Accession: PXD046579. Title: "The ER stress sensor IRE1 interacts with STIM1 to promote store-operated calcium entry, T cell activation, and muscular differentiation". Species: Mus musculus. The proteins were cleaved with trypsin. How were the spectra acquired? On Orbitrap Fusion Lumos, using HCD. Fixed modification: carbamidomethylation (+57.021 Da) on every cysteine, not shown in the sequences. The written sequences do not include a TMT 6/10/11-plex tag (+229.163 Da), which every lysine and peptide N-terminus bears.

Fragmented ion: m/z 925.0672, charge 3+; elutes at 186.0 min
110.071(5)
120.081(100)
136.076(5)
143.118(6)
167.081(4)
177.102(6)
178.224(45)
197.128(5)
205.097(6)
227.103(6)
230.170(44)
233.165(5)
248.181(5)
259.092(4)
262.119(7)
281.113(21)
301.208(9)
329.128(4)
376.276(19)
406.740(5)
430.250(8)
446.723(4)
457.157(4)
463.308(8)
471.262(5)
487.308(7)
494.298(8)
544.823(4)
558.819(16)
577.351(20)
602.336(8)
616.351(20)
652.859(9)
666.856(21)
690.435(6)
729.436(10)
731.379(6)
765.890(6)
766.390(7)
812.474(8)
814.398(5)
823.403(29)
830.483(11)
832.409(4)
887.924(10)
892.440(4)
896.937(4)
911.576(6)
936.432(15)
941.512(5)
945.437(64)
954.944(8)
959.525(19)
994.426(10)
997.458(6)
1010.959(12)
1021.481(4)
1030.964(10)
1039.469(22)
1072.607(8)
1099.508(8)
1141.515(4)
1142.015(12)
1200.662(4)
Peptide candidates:
  AEAKEESEES(ph)DEDMGFGLFD (secure, 99%)
Mods: phosphorylation on S10
Chemical formula: C109[13C]8H176N23[15N]2O48PS
Matched intensity: 58%
Bond coverage: 9 of 19
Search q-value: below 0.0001
Observed mass: 2772.180 Da
Assigned peaks:
110.071(5) "unassigned"
120.081(100) "immonium F"
136.076(5) "unassigned"
143.118(6) "unassigned"
167.081(4) "unassigned"
177.102(6) "internal-GF-28"
178.224(45) "unassigned"
197.128(5) "unassigned"
205.097(6) "internal-GF"
227.103(6) "unassigned"
230.170(44) "whole tag"
233.165(5) "unassigned"
248.181(5) "unassigned"
259.092(4) "internal-EE"
262.119(7) "internal-GFG"
281.113(21) "y2"
301.208(9) "b1"
329.128(4) "unassigned"
376.276(19) "unassigned"
406.740(5) "unassigned"
430.250(8) "b2"
446.723(4) "unassigned"
457.157(4) "unassigned"
463.308(8) "unassigned"
471.262(5) "unassigned"
487.308(7) "internal-KE"
494.298(8) "b5(2+)"
544.823(4) "unassigned"
558.819(16) "b6(2+)"
577.351(20) "unassigned"
602.336(8) "b7(2+)"
616.351(20) "internal-KEE"
652.859(9) "unassigned"
666.856(21) "b8(2+)"
690.435(6) "unassigned"
729.436(10) "unassigned"
731.379(6) "b9(2+)"
765.890(6) "b10-98(2+)"
766.390(7) "b10-98(2+) iso1"
812.474(8) "unassigned"
814.398(5) "unassigned"
823.403(29) "b11-98(2+)"
830.483(11) "unassigned"
832.409(4) "unassigned"
887.924(10) "b12-98(2+)"
892.440(4) "unassigned"
896.937(4) "unassigned"
911.576(6) "unassigned"
936.432(15) "unassigned"
941.512(5) "unassigned"
945.437(64) "b13-98(2+)"
954.944(8) "unassigned"
959.525(19) "unassigned"
994.426(10) "b13(2+)"
997.458(6) "unassigned"
1010.959(12) "b14-98(2+)"
1021.481(4) "unassigned"
1030.964(10) "unassigned"
1039.469(22) "b15-98(2+)"
1072.607(8) "unassigned"
1099.508(8) "unassigned"
1141.515(4) "b17-98(2+)"
1142.015(12) "unassigned"
1200.662(4) "unassigned"